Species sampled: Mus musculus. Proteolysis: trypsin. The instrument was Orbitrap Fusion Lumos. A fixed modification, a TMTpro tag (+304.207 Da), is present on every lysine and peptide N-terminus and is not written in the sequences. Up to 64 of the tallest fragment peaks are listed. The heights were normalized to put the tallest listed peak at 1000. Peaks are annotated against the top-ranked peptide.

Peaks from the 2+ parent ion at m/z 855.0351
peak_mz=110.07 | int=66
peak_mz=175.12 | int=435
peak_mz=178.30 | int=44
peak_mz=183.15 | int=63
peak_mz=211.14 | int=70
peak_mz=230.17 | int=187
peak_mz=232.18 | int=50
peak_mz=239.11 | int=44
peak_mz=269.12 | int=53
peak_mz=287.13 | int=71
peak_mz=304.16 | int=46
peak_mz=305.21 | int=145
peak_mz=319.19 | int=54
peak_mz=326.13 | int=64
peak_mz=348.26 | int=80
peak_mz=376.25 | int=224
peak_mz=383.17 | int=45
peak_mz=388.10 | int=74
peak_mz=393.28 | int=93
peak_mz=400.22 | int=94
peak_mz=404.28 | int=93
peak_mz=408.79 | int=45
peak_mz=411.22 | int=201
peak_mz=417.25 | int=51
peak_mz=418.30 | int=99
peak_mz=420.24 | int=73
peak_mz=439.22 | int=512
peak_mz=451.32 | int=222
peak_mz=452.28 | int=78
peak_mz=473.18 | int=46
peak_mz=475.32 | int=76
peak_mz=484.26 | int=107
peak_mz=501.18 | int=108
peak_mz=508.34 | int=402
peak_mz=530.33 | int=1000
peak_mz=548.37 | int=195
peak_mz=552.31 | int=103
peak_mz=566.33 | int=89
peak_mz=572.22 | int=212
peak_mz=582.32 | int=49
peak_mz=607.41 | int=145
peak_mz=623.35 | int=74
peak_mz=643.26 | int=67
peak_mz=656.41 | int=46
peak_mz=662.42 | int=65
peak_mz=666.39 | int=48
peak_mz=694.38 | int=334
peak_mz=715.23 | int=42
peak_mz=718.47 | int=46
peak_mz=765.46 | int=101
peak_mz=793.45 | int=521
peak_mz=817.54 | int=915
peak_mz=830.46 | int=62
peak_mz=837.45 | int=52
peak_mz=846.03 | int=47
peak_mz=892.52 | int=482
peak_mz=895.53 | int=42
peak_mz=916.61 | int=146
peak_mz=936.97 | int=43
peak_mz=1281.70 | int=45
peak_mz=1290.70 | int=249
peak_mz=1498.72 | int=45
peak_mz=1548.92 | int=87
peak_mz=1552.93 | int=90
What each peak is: 451.32 -> y1, 508.34 -> y2, 607.41 -> y3, 817.54 -> y5, 916.61 -> y6, 376.25 -> b1, 566.33 -> b2, 623.35 -> b3, 694.38 -> b4, 793.45 -> b5, 892.52 -> b6, 348.26 -> a1, 666.39 -> a4, 765.46 -> a5, 846.03 -> prec-H2O++, 305.21 -> intact tag
Top hit: AW[Trp->Kynurenin]GAVVPLVGK - 0.90
Theoretical neutral mass: 1708.0533 Da; Protein match: CYFIP-related Rac1 interactor B (Cyrib, Q921M7); Residues: 79-89; Species: Mus musculus; Order not shown by the fragments: P7-L8